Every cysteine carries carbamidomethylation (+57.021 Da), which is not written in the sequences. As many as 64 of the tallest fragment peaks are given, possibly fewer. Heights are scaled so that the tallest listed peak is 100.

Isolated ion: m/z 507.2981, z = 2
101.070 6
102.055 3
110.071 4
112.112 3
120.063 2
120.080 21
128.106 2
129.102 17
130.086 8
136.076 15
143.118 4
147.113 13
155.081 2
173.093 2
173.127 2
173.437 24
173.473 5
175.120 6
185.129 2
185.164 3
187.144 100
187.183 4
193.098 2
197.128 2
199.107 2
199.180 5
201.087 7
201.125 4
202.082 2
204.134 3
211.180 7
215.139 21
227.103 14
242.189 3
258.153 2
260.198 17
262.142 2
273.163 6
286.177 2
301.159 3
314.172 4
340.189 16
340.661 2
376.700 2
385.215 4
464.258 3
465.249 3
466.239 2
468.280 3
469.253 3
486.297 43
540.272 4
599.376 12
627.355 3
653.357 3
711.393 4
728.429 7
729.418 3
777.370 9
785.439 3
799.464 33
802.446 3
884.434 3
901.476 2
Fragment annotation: 102.055 [imm E] | 129.102 [y1-H2O+] | 130.086 [y1-NH3+] | 147.113 [y1+] | 173.093 [internal-AE-CO] | 185.129 [internal-LA] | 187.144 [a2+] | 197.128 [b2-H2O+] | 199.107 [internal-PE-CO] | 201.087 [internal-AE] | 215.139 [b2+] | 227.103 [internal-PE] | 242.189 [y2-H2O+] | 260.198 [y2+] | 286.177 [b3+] | 314.172 [internal-LAE] | 340.189 [internal-ELP] | 468.280 [y4-H2O+] | 486.297 [y4+] | 599.376 [y5+] | 711.393 [y6-NH3+] | 728.429 [y6+] | 799.464 [y7+]
Call: TLAELPELK (99%)
Precursor mass error: +1.2 ppm
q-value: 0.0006
Species: Fusobacterium nucleatum
Order taken from the database: T1-L2, P6-E7

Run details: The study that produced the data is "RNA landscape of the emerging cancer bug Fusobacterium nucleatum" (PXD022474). The material is from Fusobacterium nucleatum subsp. nucleatum ATCC 23726. The sample: strain: ATCC 23726. Proteins were subjected to digestion with trypsin. These are HCD spectra acquired on Orbitrap Fusion.